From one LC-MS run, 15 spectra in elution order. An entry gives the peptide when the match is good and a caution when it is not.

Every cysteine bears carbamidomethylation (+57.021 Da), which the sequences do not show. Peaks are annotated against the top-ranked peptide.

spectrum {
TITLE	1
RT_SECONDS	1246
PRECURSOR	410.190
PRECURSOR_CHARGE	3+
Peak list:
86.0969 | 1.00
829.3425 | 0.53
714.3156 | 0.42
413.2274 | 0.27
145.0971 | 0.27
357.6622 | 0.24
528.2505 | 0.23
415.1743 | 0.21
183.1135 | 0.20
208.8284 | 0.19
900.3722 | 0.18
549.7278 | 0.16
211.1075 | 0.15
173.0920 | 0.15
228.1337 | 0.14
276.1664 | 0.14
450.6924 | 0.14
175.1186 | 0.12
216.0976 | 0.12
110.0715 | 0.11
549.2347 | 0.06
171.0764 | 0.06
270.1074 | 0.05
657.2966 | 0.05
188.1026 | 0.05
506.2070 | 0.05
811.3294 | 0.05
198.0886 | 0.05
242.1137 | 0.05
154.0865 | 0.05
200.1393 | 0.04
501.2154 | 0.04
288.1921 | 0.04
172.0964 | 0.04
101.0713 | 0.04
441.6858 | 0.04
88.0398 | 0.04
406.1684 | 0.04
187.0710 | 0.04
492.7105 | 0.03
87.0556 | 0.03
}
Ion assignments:
m/z 86.10: immonium L/I
m/z 87.06: immonium N
m/z 88.04: immonium D
m/z 110.07: immonium H
m/z 145.10: TA-CO internal
m/z 173.09: TA internal
m/z 175.12: y1
m/z 187.07: AD internal
m/z 188.10: NT-CO internal
m/z 198.09: NT-H2O internal
m/z 200.14: a2
m/z 211.11: b2-NH3
m/z 216.10: NT internal
m/z 228.13: b2
m/z 276.17: y2
m/z 357.66: y6(2+)
m/z 406.17: y7-H2O(2+)
m/z 413.23: y3
m/z 415.17: y7(2+)
m/z 441.69: y8-H2O(2+)
m/z 450.69: y8(2+)
m/z 501.22: y9(2+)
m/z 528.25: y4
m/z 549.23: y10-H2O(2+)
m/z 549.73: y10-NH3(2+)
m/z 657.30: y5
m/z 714.32: y6
m/z 811.33: y7-H2O
m/z 829.34: y7
m/z 900.37: y8
Candidates, best first:
* LNTADGEDHTR (very strong, 99%)

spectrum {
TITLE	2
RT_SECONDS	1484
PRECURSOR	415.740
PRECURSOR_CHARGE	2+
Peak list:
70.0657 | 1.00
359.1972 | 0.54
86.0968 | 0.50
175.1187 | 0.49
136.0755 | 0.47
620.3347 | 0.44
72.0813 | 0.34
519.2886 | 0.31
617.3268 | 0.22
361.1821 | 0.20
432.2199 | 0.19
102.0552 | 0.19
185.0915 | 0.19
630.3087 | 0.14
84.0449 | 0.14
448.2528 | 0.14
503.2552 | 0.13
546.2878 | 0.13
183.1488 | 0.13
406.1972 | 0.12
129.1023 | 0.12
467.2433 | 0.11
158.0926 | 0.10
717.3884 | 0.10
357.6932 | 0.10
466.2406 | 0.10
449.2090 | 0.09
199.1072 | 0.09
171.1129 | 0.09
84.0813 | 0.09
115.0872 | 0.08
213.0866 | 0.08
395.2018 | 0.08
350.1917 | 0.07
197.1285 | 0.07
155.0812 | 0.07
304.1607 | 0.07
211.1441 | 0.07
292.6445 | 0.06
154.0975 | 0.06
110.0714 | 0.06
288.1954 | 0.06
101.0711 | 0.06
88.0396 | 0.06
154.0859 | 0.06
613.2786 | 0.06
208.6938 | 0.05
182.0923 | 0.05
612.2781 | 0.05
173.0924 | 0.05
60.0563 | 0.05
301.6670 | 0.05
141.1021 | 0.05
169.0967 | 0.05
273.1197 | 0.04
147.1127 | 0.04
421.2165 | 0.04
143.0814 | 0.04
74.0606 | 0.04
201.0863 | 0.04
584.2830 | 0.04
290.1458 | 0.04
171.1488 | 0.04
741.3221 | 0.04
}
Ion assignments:
m/z 70.07: immonium P
m/z 74.06: immonium T
m/z 86.10: immonium L/I
m/z 155.08: TA-H2O internal
m/z 158.09: y1-NH3
m/z 171.11: PT-CO internal
m/z 173.09: TA internal
m/z 175.12: y1
m/z 183.15: a2
m/z 199.11: PT internal
m/z 211.14: b2
m/z 301.67: y6-H2O(2+)
m/z 350.19: y7-H2O(2+)
m/z 359.20: y7(2+)
m/z 448.25: y4
m/z 519.29: y5
m/z 620.33: y6
m/z 717.39: y7
Candidates, best first:
* LPTATATR (very strong, 99%)
Another precursor seems to contribute: YREYEAAADR (3+), giving y2 290.15, y3 361.18, y4 432.22, y5 503.26, b4 612.28, b5 741.32

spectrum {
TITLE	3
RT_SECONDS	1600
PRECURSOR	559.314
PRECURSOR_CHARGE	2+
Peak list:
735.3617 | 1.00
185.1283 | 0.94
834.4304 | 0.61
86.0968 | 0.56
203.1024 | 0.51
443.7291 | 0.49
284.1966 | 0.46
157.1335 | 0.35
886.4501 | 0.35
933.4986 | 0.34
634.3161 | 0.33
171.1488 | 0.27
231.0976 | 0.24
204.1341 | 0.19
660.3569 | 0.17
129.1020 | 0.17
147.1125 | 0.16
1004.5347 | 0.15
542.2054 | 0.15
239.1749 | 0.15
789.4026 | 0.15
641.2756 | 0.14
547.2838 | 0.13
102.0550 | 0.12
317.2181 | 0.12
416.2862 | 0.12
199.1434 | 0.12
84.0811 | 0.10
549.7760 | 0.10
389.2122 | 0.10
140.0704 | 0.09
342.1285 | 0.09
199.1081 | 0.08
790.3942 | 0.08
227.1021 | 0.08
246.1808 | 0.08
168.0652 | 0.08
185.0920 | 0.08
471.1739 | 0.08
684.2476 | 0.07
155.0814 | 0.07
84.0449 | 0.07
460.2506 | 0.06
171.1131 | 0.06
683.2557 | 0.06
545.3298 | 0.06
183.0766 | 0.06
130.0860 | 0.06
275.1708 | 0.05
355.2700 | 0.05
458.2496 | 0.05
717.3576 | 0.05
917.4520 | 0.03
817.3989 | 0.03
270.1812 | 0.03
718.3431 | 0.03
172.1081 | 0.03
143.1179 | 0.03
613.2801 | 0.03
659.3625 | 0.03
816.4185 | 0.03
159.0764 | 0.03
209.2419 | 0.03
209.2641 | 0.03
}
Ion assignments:
m/z 84.08: immonium K-NH3
m/z 86.10: immonium L/I
m/z 129.10: y1-H2O
m/z 130.09: y1-NH3
m/z 143.12: AV-CO internal
m/z 147.11: y1
m/z 157.13: a2
m/z 159.08: SA internal
m/z 171.11: AV internal
m/z 171.15: VV-CO internal
m/z 185.13: b2
m/z 199.14: VV internal
m/z 270.18: AVV internal
m/z 275.17: y3
m/z 284.20: b3
m/z 389.21: y4
m/z 458.25: y10-H2O(2+)
m/z 460.25: y5
m/z 547.28: y6
m/z 634.32: y7
m/z 717.36: y8-H2O
m/z 735.36: y8
m/z 816.42: y9-H2O
m/z 817.40: y9-NH3
m/z 834.43: y9
m/z 933.50: y10
m/z 1004.53: y11
Candidates, best first:
* IAVVTSSANGAK (very strong, 99%)
Another precursor seems to contribute: TEPEDEAVVK (2+), giving b2 231.10, y2 246.18, y4 416.29, y5 545.33, y6 660.36, y7 789.40, y8 886.45

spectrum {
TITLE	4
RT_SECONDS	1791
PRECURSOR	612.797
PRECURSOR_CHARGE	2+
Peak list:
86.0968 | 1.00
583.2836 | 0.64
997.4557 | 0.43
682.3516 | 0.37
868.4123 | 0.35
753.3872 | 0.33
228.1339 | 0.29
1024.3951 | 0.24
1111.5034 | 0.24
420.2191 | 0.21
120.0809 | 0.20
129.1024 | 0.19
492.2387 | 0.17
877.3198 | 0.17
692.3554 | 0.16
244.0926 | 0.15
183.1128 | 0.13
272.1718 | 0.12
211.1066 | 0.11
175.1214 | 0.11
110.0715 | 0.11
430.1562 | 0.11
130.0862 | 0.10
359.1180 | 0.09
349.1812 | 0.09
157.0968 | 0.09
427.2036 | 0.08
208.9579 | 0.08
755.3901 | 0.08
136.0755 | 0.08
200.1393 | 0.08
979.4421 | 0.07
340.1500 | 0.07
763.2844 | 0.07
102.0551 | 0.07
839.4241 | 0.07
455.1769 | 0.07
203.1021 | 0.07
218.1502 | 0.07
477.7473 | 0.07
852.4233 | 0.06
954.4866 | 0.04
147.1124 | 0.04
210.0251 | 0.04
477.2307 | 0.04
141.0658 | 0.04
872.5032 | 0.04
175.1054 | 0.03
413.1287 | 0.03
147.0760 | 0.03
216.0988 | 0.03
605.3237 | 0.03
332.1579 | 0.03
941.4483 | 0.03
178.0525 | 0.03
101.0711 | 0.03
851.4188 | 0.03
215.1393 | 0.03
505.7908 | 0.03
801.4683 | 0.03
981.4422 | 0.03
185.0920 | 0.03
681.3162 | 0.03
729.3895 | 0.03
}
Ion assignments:
m/z 86.10: immonium L/I
m/z 102.06: immonium E
m/z 136.08: immonium Y
m/z 175.12: y1
m/z 200.14: a2
m/z 211.11: b2-NH3
m/z 216.10: NE-CO internal
m/z 228.13: b2
m/z 244.09: NE internal
m/z 332.16: y3-NH3
m/z 340.15: b3-NH3
m/z 349.18: y3
m/z 359.12: NED internal
m/z 420.22: y4
m/z 430.16: NEDA internal
m/z 455.18: b4-NH3
m/z 583.28: y5
m/z 682.35: y6
m/z 753.39: y7
m/z 868.41: y8
m/z 979.44: y9-H2O
m/z 997.46: y9
m/z 1111.50: y10
Candidates, best first:
* INEDAVYASSR (very strong, 99%)

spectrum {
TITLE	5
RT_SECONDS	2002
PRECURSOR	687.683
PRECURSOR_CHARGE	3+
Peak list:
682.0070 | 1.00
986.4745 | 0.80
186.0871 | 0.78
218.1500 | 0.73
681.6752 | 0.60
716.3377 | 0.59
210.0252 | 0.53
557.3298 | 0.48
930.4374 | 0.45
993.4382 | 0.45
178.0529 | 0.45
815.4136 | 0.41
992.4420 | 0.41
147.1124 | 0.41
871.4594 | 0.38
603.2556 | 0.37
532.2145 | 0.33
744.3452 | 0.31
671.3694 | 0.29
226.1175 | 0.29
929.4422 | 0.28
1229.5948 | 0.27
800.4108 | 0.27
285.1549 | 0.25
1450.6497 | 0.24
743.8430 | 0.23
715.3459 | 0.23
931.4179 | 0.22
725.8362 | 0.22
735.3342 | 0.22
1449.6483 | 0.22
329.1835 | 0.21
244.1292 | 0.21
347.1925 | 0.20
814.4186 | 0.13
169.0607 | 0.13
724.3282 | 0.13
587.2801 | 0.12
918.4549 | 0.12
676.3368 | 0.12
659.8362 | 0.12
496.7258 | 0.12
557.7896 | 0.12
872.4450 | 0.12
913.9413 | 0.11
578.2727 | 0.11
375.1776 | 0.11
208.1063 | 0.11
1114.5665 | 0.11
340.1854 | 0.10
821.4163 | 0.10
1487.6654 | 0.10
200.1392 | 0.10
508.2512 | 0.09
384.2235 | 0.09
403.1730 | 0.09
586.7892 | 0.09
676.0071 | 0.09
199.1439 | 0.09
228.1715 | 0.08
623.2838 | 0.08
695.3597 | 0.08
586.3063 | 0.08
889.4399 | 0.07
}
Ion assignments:
m/z 147.11: y1
m/z 200.14: y2-H2O
m/z 208.11: b2-H2O
m/z 218.15: y2
m/z 226.12: b2
m/z 244.13: DK internal
m/z 329.18: y3-H2O
m/z 340.19: PLE internal
m/z 347.19: y3
m/z 403.17: b4-NH3
m/z 532.21: b5-NH3
m/z 557.33: y5
m/z 557.79: y10(2+)
m/z 586.79: b11-H2O(2+)
m/z 587.28: b11-NH3(2+)
m/z 603.26: b6-NH3
m/z 671.37: y6
m/z 681.68: prec-H2O(3+)
m/z 682.01: prec-NH3(3+)
m/z 715.35: b7-H2O
m/z 716.34: b7-NH3
m/z 743.84: b14-H2O(2+)
m/z 744.35: b14-NH3(2+)
m/z 800.41: y7
m/z 814.42: b8-H2O
m/z 821.42: y15(2+)
m/z 918.45: y17(2+)
m/z 929.44: b9-H2O
m/z 930.44: b9-NH3
m/z 986.47: y9
m/z 1114.57: y10
m/z 1229.59: y11
m/z 1487.67: b14-NH3
Candidates, best first:
* QPGHEALVDKDAENPLEAK (very strong, 99%)

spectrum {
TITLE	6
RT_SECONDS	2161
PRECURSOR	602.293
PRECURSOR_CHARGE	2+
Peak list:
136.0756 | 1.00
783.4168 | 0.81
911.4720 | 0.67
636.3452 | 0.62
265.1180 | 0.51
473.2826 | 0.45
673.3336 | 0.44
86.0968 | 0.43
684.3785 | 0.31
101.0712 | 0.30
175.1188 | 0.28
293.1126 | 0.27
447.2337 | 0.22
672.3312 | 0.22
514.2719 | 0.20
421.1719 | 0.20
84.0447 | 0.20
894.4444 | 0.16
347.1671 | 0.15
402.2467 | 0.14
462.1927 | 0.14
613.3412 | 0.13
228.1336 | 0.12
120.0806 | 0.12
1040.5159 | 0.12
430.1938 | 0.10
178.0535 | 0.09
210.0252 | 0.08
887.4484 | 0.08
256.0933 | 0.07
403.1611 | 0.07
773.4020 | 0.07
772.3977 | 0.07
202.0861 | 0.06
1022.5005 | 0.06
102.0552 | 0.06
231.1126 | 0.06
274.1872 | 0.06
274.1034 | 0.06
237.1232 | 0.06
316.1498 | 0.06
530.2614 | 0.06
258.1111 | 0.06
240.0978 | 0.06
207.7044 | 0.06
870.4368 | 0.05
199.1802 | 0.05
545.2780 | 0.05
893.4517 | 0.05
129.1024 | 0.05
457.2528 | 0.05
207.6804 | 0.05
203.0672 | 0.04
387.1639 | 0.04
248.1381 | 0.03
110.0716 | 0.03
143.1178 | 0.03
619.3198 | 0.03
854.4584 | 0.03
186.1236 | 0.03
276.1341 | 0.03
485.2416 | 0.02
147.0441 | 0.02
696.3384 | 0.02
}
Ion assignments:
m/z 84.04: immonium E-H2O
m/z 101.07: immonium Q
m/z 102.06: immonium E
m/z 120.08: immonium F
m/z 136.08: immonium Y
m/z 175.12: y1
m/z 228.13: QV internal
m/z 248.14: QF-CO internal
m/z 265.12: a2
m/z 274.19: y2
m/z 276.13: QF internal
m/z 293.11: b2
m/z 402.25: y3
m/z 403.16: b3-H2O
m/z 421.17: b3
m/z 473.28: y4
m/z 619.32: y5-NH3
m/z 636.35: y5
m/z 783.42: y6
m/z 894.44: y7-NH3
m/z 911.47: y7
m/z 1022.50: y8-H2O
m/z 1040.52: y8
Candidates, best first:
* YEQFYAQVR (very strong, 99%)
Another precursor seems to contribute: SDLNVPLDGDR (2+), giving b2 203.07, b3 316.15, y3 347.17, b4 430.19, y4 462.19, y6 672.33

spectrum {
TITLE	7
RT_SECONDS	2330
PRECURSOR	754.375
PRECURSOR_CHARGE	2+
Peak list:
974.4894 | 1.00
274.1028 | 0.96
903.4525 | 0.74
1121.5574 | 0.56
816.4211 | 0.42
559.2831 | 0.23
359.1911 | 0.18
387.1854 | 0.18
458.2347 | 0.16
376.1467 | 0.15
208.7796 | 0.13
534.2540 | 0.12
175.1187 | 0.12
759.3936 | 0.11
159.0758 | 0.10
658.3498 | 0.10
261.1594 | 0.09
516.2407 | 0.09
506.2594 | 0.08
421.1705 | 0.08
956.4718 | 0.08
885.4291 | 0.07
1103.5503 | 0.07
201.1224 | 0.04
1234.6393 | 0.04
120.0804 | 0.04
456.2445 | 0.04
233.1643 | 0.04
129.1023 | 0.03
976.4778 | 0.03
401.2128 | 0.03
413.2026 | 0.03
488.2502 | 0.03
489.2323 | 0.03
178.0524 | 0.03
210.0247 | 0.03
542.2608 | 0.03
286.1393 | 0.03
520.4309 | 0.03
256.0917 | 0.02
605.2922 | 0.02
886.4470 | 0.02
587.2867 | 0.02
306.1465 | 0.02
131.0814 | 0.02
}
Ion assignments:
m/z 120.08: immonium F
m/z 131.08: a2
m/z 159.08: b2
m/z 175.12: y1
m/z 201.12: TV internal
m/z 233.16: LF-CO internal
m/z 256.09: b3-H2O
m/z 261.16: LF internal
m/z 274.10: b3
m/z 286.14: GDL internal
m/z 306.15: FAS internal
m/z 359.19: a4
m/z 387.19: b4
m/z 401.21: y3
m/z 458.23: y4
m/z 506.26: a5
m/z 516.24: b5-H2O
m/z 534.25: b5
m/z 542.26: y5-NH3
m/z 559.28: y5
m/z 587.29: b6-H2O
m/z 605.29: b6
m/z 658.35: y6
m/z 759.39: y7
m/z 816.42: y8
m/z 903.45: y9
m/z 956.47: y10-H2O
m/z 974.49: y10
m/z 1103.55: y11-H2O
m/z 1121.56: y11
m/z 1234.64: y12
Candidates, best first:
* TGDLFASGTVTGPER (very strong, 99%)

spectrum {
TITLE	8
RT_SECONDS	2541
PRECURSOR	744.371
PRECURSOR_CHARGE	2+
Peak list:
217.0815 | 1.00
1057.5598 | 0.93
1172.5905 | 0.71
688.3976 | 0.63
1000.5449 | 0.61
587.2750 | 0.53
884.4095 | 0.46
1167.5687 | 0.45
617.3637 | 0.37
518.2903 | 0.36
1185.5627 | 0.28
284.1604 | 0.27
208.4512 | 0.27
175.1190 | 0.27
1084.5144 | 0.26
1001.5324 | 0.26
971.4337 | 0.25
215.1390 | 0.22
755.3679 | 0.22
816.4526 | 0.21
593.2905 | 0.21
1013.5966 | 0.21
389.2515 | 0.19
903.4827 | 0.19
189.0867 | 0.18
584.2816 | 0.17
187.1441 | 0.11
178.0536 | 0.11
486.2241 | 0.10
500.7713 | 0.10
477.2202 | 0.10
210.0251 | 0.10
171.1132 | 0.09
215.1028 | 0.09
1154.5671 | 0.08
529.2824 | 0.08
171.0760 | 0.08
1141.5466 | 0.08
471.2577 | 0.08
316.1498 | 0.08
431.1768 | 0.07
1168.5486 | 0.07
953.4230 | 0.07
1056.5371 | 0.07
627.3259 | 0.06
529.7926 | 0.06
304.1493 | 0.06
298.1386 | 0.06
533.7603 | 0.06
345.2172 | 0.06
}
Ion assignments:
m/z 171.11: AV internal
m/z 175.12: y1
m/z 187.14: TL-CO internal
m/z 189.09: a2
m/z 215.10: DV internal
m/z 215.14: TL internal
m/z 217.08: b2
m/z 298.14: b3-H2O
m/z 316.15: b3
m/z 389.25: y3
m/z 431.18: b4
m/z 500.77: y9(2+)
m/z 518.29: y4
m/z 529.28: y10(2+)
m/z 617.36: y5
m/z 627.33: y12-H2O(2+)
m/z 688.40: y6
m/z 816.45: y7
m/z 903.48: y8
m/z 953.42: b10-NH3
m/z 1000.54: y9
m/z 1057.56: y10
m/z 1154.57: y11-H2O
m/z 1172.59: y11
Candidates, best first:
* TDVDGPSQAVETLR (very strong, 99%)

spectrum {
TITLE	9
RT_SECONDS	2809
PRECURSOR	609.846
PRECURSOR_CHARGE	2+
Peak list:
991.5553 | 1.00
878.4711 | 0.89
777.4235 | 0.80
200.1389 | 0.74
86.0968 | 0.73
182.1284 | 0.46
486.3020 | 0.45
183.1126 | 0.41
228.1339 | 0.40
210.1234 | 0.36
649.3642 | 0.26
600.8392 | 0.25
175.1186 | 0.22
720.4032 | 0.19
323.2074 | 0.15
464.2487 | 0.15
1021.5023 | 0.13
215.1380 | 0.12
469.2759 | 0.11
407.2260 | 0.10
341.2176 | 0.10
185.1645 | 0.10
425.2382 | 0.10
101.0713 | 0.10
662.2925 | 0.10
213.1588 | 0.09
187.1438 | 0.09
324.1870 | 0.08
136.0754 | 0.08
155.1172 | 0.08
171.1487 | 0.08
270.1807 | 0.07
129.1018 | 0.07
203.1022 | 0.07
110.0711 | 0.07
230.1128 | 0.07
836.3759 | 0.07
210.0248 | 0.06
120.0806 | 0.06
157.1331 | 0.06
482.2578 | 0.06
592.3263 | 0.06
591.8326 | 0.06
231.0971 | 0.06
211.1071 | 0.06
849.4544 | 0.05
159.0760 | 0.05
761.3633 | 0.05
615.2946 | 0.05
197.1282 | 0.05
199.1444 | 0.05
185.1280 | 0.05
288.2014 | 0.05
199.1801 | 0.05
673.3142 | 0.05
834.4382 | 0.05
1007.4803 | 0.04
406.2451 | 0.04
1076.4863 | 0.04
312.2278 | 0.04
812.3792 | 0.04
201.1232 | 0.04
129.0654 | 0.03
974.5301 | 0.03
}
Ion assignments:
m/z 86.10: immonium L/I
m/z 101.07: a1
m/z 129.07: GA internal
m/z 136.08: immonium Y
m/z 159.08: TG internal
m/z 175.12: y1
m/z 185.16: VL-CO internal
m/z 187.14: LT-CO internal
m/z 197.13: LT-H2O internal
m/z 200.14: a2
m/z 210.12: b2-H2O
m/z 211.11: b2-NH3
m/z 213.16: VL internal
m/z 215.14: LT internal
m/z 228.13: b2
m/z 230.11: TGA internal
m/z 288.20: y2
m/z 323.21: b3-H2O
m/z 324.19: b3-NH3
m/z 341.22: b3
m/z 425.24: b4-NH3
m/z 469.28: y4-NH3
m/z 482.26: b5-NH3
m/z 486.30: y4
m/z 600.84: prec-H2O(2+)
m/z 649.36: y5
m/z 720.40: y6
m/z 777.42: y7
m/z 878.47: y8
m/z 974.53: y9-NH3
m/z 991.56: y9
Candidates, best first:
* QVLTGAYPTLR (very strong, 99%)

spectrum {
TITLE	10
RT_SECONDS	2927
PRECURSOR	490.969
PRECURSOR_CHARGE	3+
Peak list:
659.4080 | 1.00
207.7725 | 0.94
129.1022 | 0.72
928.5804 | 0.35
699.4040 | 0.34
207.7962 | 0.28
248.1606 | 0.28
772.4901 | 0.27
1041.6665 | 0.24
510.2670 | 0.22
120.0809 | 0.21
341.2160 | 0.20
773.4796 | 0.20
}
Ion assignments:
m/z 129.10: y1-H2O
m/z 248.16: y2
m/z 341.22: NLL internal
m/z 659.41: y6
m/z 699.40: b7
m/z 772.49: y7
m/z 928.58: y9
m/z 1041.67: y10
Candidates, best first:
* VSDKLGVIANLLTK (strong, 90%)

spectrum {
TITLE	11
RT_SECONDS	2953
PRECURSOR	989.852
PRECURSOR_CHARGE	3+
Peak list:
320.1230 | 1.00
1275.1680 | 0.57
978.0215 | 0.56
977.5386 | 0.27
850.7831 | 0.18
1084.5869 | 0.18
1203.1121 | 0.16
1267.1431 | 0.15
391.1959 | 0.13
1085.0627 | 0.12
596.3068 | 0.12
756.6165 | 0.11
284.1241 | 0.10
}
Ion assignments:
m/z 284.12: PDA internal
m/z 320.12: b3
m/z 596.31: PDAVNV internal
m/z 977.54: y19(2+)
m/z 1275.17: y25(2+)
Candidates, best first:
* GDFVPDAVNVSGGGAVGEHVRPYLSLVQK (weak, 60%)

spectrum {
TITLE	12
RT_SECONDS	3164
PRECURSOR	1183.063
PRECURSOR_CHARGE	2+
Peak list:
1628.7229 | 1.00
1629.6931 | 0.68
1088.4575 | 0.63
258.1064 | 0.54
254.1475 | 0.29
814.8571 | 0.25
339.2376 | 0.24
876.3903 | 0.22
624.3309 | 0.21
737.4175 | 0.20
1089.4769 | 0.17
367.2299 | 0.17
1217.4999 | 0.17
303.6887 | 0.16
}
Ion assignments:
m/z 254.15: PVG internal
m/z 258.11: b3
m/z 367.23: LPVG internal
m/z 624.33: b7
m/z 737.42: b8
m/z 814.86: y14(2+)
m/z 876.39: y8
m/z 1088.46: y10
m/z 1217.50: y11
m/z 1628.72: y14
Candidates, best first:
* EGALPVGLPWQEPDGGWQESGR (strong, 90%)

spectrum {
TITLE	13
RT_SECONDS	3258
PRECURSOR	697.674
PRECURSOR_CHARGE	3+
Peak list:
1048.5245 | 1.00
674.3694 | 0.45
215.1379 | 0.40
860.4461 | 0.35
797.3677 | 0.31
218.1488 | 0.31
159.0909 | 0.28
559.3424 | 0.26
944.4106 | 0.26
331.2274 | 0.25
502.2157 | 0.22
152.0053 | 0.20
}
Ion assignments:
m/z 159.09: immonium W
m/z 215.14: a2
m/z 218.15: y2
m/z 559.34: y5
m/z 674.37: y6
m/z 797.37: b8-H2O
m/z 860.45: y7
m/z 944.41: b9
m/z 1048.52: y9
Candidates, best first:
* ELGDTDLAEVSTWDEVLAK (strong, 90%)

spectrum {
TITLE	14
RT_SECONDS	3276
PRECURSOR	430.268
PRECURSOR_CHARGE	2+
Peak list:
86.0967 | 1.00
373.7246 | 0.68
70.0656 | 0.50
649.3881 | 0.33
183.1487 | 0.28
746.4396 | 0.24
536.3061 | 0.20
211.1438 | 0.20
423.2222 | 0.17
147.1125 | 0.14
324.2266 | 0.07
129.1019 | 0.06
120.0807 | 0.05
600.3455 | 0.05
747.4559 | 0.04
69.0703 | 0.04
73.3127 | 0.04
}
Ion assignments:
m/z 70.07: immonium P
m/z 86.10: immonium L/I
m/z 120.08: immonium F
m/z 129.10: y1-H2O
m/z 147.11: y1
m/z 183.15: a2
m/z 211.14: b2
m/z 324.23: b3
m/z 373.72: y6(2+)
m/z 423.22: y3
m/z 536.31: y4
m/z 649.39: y5
m/z 746.44: y6
Candidates, best first:
* IPLLFEK (very strong, 99%)

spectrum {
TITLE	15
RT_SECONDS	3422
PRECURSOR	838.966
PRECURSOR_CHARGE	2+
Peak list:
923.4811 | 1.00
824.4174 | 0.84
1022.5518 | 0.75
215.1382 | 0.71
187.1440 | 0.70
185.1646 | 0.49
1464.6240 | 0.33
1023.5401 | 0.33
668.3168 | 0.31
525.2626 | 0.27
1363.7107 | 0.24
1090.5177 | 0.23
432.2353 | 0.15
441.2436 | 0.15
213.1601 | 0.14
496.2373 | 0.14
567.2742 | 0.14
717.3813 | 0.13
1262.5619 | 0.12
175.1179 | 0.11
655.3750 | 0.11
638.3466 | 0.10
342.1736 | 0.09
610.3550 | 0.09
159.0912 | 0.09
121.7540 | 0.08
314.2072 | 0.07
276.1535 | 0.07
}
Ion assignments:
m/z 185.16: LV-CO internal
m/z 187.14: a2
m/z 213.16: LV internal
m/z 215.14: b2
m/z 276.15: y2
m/z 314.21: b3
m/z 342.17: NNL internal
m/z 441.24: LVNN internal
m/z 496.24: y4
m/z 525.26: b5-NH3
m/z 567.27: y5
m/z 638.35: b6-NH3
m/z 655.38: b6
m/z 668.32: y6
m/z 824.42: y8
m/z 923.48: y9
m/z 1022.55: y10
m/z 1363.71: y13
Candidates, best first:
* TLVNNLVVGVTAGYEK (very strong, 99%)

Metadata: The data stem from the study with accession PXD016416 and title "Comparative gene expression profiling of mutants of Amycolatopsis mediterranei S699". This sample is of Amycolatopsis mediterranei S699 origin. Sample details: material: cells. Proteins were subjected to digestion with trypsin. The peptides were measured on Q Exactive.